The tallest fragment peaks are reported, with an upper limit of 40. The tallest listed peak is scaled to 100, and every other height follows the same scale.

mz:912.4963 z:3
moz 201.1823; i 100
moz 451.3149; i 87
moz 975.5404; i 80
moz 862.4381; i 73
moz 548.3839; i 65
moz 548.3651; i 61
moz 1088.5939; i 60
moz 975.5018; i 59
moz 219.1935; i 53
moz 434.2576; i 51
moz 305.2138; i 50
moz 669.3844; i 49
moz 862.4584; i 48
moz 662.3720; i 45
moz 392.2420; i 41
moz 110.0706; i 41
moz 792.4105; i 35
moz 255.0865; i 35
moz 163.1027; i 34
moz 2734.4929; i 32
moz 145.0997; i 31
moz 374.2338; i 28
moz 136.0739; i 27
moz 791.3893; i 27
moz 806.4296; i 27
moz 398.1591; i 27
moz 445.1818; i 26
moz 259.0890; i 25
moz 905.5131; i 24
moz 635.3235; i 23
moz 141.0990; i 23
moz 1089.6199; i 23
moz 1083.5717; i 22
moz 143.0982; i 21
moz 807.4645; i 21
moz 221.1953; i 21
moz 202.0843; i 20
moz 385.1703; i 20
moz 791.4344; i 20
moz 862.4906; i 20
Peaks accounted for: 451.3149 [y1 +K[iTRAQ8plex]], 669.3844 [y3 +SM], 806.4296 [y4 +H], 905.5131 [y5 +V], 1089.6199 [y7 +IA], 434.2576 [b1 +[iTRAQ8plex]-E], 662.3720 [b3 +ID], 791.3893 [b4 +E], 862.4381 [b5 +A], 975.5404 [b6 +L], 1088.5939 [b7 +L], 110.0706 [immonium H]
Possible identities:
- [iTRAQ8plex]-EIDEALLNSEIDIAVHSMK[iTRAQ8plex] [99%]
Matched intensity: 37%
From protein: Porphobilinogen deaminase, chloroplastic (Ahy_A05g024754, A0A445D6W1)
Organism: Arachis hypogaea

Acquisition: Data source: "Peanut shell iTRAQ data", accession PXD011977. The material is from Arachis hypogaea. Digestion of the proteins employed trypsin. Instrument for these spectra: TripleTOF 5600.